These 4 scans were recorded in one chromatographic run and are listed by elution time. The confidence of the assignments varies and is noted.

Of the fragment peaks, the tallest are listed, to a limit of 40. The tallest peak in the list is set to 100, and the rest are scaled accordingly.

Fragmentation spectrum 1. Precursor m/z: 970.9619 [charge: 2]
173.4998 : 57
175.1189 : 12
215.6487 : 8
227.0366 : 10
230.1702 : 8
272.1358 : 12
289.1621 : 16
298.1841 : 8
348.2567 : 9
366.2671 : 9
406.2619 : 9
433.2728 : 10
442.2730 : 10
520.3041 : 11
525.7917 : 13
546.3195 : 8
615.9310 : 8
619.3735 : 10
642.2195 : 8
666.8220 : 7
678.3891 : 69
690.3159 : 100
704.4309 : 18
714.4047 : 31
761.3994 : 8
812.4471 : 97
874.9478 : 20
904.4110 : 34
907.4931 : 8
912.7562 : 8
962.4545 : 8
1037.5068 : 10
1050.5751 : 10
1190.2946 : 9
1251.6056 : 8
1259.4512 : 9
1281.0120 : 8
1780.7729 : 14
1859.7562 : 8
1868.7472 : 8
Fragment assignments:
m/z 175.1189: y1+
m/z 272.1358: y2-NH3+
m/z 289.1621: y2+
m/z 348.2567: a1+
m/z 433.2728: b2+
m/z 520.3041: b3+
m/z 619.3735: b4+
m/z 690.3159: y6+
m/z 904.4110: y8+
m/z 962.4545: precursor-NH3++
m/z 1037.5068: b8+
m/z 1251.6056: b10+
First choice: [TMTpro]-AGSVSSEDVDGSQENR
Reliability: fairly confident
PTMs: a TMTpro tag on the N-terminus; Theoretical neutral mass: 1939.9044 Da; Share of listed intensity explained: 33%; Bond coverage: 7 of 15; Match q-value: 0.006; Source protein: Biorientation of chromosomes in cell division 1-like 1 (Bod1l1, M0RC54); Protein's organism: Rattus norvegicus; Stretches of unproven order: A1-G2, S5-D8, V9-D10, G11-E14

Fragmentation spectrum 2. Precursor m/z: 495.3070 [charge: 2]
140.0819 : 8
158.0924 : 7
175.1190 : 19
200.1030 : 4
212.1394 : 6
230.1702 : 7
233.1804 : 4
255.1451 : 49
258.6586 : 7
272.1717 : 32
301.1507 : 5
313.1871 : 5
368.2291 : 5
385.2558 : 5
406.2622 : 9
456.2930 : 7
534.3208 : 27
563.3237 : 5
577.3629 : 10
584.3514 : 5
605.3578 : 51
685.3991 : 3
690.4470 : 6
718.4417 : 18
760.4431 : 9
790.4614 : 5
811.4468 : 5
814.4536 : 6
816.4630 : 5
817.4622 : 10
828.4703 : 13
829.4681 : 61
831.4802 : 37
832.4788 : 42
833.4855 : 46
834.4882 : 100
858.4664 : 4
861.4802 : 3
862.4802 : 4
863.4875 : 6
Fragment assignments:
m/z 158.0924: y1-NH3+
m/z 175.1190: y1+
m/z 200.1030: int AGA
m/z 255.1451: y2-NH3+
m/z 272.1717: y2+
m/z 313.1871: int AGAI
m/z 368.2291: y3-NH3+
m/z 385.2558: y3+
m/z 406.2622: b1+
m/z 456.2930: y4+
m/z 534.3208: b3+
m/z 577.3629: a4+
m/z 584.3514: y6+
m/z 605.3578: b4+
m/z 690.4470: a5+
m/z 718.4417: b5+
First choice: [TMTpro]-TAGAIPR
Reliability: leaning

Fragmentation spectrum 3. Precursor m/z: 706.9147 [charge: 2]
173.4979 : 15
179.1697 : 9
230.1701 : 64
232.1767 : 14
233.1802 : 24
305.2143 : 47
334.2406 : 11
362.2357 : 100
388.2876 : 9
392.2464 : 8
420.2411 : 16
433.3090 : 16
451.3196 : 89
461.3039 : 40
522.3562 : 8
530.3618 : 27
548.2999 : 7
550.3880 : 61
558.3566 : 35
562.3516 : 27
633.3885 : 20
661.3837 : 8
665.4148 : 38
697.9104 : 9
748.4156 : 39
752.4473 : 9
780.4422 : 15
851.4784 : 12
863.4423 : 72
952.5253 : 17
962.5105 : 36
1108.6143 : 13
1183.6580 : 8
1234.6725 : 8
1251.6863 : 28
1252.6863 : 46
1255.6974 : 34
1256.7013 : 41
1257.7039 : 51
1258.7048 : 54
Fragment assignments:
m/z 305.2143: whole tag
m/z 392.2464: a1+
m/z 420.2411: b1+
m/z 433.3090: y1-H2O+
m/z 451.3196: y1+
m/z 522.3562: y2+
m/z 548.2999: b2+
m/z 633.3885: a3+
m/z 661.3837: b3+
m/z 697.9104: precursor-H2O++
m/z 752.4473: y4+
m/z 962.5105: b6+
First choice: [TMTpro]-DQLTEAK[TMTpro]
Reliability: leaning

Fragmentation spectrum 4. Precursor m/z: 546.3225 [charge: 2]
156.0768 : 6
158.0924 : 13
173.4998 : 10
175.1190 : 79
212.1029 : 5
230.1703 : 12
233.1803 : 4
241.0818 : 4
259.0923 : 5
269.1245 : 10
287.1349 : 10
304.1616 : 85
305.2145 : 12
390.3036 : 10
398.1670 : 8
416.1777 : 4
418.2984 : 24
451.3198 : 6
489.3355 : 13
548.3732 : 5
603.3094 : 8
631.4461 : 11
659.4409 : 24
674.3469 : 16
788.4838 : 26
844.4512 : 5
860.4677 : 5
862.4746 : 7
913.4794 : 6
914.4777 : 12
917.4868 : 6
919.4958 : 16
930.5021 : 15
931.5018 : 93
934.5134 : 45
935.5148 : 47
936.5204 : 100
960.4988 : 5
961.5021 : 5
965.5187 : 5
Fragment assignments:
m/z 158.0924: y1-NH3+
m/z 175.1190: y1+
m/z 241.0818: int EE-H2O
m/z 259.0923: int EE
m/z 287.1349: y2-NH3+
m/z 304.1616: y2+
m/z 305.2145: whole tag
m/z 390.3036: a1+
m/z 416.1777: y3-NH3+
m/z 418.2984: b1+
m/z 489.3355: b2+
m/z 603.3094: y5+
m/z 631.4461: a4+
m/z 659.4409: b4+
m/z 674.3469: y6+
m/z 788.4838: b5+
First choice: [TMTpro]-LAGIEER
Reliability: leaning

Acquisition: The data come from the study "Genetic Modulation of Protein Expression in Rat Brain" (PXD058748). Biological source: Rattus norvegicus. Recorded for this sample: material: whole brain. Digestion of the proteins employed trypsin. These are HCD spectra acquired on Orbitrap Fusion.